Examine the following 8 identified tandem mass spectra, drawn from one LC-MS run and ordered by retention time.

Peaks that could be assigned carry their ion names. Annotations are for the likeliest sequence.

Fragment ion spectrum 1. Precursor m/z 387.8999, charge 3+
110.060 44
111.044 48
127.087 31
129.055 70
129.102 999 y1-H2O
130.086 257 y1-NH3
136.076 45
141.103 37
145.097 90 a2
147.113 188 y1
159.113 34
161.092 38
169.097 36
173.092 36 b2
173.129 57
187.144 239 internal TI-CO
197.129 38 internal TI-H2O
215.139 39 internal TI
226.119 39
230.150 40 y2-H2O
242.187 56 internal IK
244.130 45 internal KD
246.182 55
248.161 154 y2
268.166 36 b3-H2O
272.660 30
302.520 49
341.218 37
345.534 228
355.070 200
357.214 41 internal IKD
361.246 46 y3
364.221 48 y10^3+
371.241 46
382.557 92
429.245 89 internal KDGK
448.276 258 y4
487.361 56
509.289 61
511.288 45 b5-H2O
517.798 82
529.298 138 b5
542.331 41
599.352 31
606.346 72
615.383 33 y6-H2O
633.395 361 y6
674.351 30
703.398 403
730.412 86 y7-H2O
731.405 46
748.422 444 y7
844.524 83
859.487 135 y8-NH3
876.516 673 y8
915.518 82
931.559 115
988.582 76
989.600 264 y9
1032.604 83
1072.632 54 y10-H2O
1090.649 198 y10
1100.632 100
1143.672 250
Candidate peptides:
#1 ATIKDGKSLTK (99%)
Mods: none; Source protein: Isocitrate dehydrogenase [NAD] subunit alpha, mitochondrial (IDH3A, P50213)
Probably mixed in: KTSGSNVKIVK (3+), giving y2 246.182, y4 487.361, b7 674.351, y8 844.524, y9 931.559, y10 1032.604

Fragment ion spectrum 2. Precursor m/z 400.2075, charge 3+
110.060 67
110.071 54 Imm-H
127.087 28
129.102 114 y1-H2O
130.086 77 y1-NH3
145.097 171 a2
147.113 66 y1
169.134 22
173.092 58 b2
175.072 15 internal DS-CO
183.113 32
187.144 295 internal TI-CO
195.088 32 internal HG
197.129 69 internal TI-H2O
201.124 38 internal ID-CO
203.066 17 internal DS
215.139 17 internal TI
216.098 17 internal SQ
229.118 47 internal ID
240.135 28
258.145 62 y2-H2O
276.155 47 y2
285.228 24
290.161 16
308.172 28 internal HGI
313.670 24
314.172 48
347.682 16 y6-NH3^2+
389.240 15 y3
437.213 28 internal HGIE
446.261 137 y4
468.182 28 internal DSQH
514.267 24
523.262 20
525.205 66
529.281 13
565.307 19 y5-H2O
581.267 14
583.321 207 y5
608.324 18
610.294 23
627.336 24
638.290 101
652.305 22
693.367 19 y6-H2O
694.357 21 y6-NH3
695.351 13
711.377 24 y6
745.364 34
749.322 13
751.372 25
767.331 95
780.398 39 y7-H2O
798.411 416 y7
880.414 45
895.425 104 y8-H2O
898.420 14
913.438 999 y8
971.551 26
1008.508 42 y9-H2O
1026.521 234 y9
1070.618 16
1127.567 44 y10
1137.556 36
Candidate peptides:
#1 ATIDSQHGIEK (99%)
Mods: none; Source protein: von Willebrand factor A domain-containing protein 5A (VWA5A, O00534)

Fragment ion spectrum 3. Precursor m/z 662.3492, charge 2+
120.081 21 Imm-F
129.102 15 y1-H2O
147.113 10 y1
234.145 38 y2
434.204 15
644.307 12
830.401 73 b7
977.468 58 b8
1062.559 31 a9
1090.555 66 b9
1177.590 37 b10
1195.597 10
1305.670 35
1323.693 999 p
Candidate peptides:
#1 RVNETTEFLSK (90%)
Mods: none; Source protein: Protein mono-ADP-ribosyltransferase PARP4 (PARP4, Q9UKK3)

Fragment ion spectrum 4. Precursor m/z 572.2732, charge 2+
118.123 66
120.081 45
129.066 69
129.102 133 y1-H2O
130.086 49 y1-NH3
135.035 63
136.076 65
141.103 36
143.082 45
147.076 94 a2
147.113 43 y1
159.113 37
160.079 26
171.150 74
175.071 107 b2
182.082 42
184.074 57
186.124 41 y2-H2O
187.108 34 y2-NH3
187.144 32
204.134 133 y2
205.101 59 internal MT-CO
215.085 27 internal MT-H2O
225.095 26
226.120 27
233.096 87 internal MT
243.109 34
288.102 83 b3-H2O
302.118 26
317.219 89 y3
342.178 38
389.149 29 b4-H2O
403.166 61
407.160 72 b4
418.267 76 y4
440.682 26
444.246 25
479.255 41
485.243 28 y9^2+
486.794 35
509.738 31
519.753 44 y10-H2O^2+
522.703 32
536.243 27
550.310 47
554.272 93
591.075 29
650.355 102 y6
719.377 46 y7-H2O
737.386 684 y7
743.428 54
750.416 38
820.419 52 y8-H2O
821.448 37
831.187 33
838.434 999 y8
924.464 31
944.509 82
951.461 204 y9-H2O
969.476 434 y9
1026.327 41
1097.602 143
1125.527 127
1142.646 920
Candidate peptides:
#1 SSMTSTMTIGK (99%)
Mods: none; Source protein: Flavin-containing monooxygenase 5 (FMO5, P49326)

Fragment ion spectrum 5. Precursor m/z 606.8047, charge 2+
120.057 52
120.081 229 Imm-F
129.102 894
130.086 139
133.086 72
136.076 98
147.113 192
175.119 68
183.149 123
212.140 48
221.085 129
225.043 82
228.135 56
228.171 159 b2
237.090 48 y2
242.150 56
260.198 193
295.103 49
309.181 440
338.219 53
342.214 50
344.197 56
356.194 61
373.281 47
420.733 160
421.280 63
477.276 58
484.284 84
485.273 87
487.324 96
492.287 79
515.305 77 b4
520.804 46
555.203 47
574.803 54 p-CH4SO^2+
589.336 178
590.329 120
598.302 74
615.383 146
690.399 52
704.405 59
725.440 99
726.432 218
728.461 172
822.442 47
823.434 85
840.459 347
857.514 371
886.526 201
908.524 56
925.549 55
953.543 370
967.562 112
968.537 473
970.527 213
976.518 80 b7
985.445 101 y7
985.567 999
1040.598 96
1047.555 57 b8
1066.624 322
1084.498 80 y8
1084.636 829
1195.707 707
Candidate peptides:
#1 KVMRWFQAM[Oxidation] (90%)
Mods: oxidation on M9; Source protein: Interleukin-32 (IL32, P24001)

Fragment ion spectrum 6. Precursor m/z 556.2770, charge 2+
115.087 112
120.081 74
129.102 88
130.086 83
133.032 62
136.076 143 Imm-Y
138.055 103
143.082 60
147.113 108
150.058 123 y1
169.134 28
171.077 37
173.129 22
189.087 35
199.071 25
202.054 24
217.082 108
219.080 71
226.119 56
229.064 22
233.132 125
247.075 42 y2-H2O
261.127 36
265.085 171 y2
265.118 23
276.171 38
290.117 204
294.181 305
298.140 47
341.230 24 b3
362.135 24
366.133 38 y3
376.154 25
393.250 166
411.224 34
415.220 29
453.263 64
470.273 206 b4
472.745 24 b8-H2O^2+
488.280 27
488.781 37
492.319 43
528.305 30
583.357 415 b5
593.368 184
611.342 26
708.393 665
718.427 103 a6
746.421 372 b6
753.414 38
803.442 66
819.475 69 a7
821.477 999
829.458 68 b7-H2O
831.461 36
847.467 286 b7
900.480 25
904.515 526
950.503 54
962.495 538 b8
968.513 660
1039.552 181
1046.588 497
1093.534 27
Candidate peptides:
#1 RAIEIYTDM (99%)
Mods: none; Source protein: Alpha-soluble NSF attachment protein (NAPA, P54920)
Probably mixed in: AAM[Oxidation]LDTVVFK (2+), giving b2 143.082, y1 147.113, b3 290.117, y2 294.181, y3 393.250, y4 492.319, y5 593.368, y6 708.393, y7 821.477, y8 968.513, y9 1039.552

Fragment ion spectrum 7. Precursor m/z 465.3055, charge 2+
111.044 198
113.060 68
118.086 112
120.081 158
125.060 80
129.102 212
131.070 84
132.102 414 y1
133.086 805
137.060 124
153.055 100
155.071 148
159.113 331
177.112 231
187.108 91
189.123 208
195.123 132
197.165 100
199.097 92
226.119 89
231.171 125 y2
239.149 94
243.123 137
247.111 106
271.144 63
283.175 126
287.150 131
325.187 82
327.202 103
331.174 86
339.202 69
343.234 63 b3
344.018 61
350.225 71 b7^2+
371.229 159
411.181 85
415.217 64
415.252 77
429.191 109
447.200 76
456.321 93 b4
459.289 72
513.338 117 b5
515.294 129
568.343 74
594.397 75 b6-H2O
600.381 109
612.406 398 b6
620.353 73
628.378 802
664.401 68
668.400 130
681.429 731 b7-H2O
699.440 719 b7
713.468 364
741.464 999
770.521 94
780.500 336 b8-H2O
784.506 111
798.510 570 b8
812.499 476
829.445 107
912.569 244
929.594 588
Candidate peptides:
#1 KTIIGVSVL (99%)
Mods: none; Source protein: Toll-like receptor 4 (TLR4, O00206)

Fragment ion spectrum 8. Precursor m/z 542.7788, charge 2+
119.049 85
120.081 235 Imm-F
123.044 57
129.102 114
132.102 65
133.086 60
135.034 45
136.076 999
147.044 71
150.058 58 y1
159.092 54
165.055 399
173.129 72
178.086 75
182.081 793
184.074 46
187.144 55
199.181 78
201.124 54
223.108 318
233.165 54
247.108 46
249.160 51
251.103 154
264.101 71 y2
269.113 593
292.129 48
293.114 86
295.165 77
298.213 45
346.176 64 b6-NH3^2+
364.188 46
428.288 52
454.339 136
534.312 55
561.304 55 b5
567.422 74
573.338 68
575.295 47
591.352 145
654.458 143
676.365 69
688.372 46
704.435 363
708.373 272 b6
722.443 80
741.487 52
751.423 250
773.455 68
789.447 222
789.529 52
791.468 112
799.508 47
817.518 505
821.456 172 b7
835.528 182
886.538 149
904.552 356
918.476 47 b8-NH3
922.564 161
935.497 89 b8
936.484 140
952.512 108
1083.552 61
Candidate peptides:
#1 KVFDAFLNM (90%)
Mods: none; Source protein: Phosphatidylinositol 4-kinase alpha (PI4KA, P42356)
Probably mixed in: YSLKVLLSY (2+), giving y1 182.081, b2 251.103, y2 269.113, b3 364.188, b5 591.352, b6 704.435, y6 722.443, b7 817.518, y7 835.528, b8 904.552, y8 922.564

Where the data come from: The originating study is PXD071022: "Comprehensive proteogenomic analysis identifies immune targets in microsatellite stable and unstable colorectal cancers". The sample was obtained from Homo sapiens. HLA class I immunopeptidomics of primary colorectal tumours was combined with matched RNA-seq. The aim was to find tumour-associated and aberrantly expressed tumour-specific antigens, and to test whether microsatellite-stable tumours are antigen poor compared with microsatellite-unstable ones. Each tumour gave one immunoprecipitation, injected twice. Experimental condition: material: primary tumor tissue (colon); clinical group: colorectal adenocarcinoma; extract: HLA class I peptides (W6/32 immunoprecipitation). Digestion enzyme: none used. Recorded on Orbitrap Ascend.